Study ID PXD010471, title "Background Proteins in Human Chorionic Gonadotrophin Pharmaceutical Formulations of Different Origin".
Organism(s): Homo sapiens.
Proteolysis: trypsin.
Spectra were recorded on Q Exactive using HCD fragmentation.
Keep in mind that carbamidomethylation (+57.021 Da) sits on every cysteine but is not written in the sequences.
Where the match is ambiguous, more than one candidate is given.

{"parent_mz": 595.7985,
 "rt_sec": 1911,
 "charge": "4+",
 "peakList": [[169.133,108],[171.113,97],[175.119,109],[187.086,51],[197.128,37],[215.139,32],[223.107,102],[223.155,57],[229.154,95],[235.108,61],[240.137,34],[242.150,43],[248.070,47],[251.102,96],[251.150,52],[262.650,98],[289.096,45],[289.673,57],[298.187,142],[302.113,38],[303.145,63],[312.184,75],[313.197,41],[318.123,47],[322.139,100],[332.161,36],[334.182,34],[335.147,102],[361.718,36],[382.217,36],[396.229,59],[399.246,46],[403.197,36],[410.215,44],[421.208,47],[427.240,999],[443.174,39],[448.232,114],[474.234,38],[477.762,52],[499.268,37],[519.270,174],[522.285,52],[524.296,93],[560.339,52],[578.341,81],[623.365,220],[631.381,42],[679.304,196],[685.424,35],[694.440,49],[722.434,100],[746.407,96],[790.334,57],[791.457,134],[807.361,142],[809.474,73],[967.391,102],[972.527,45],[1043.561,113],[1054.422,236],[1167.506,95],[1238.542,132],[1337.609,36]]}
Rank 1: RGVNPVVSYAVALSCQCALCR
Assignment confidence: 0.99
Mods: only the fixed ones; Molecular formula: C99H166N32O30S3; Monoisotopic mass: 2379.1610 Da; Share of listed intensity explained: 78%; Bonds covered: 17 of 20; Order not shown by the fragments: R1-V3, S8-Y9
What each peak is:
- y1, 175.119
- y2, 335.147
- y3, 448.232
- y4, 519.270
- y5, 679.304
- y6, 807.361
- y7, 967.391
- y8, 1054.422
- y9, 1167.506
- y10, 1238.542
- y11, 1337.609
- b3, 313.197
- b4, 427.240
- b5, 524.296
- b5²⁺, 262.650
- b6, 623.365
- b6²⁺, 312.184
- b7, 722.434
- b7²⁺, 361.718
- b9, 972.527
- b10, 1043.561
- b10²⁺, 522.285
- y2-NH3, 318.123
- y6-NH3, 790.334
- b4-NH3, 410.215
- b8-H2O, 791.457
- b8-H2O²⁺, 396.229
- b9-H2O²⁺, 477.762
- a4, 399.246
- internal PV-CO, 169.133
- internal AV, 171.113
- internal PV, 197.128
- internal SY-CO, 223.107
- internal YA, 235.108
- internal AVA, 242.150
- internal SC, 248.070
- internal SY, 251.102
- internal CQ, 289.096
- internal SYA, 322.139
- internal VSYA, 421.208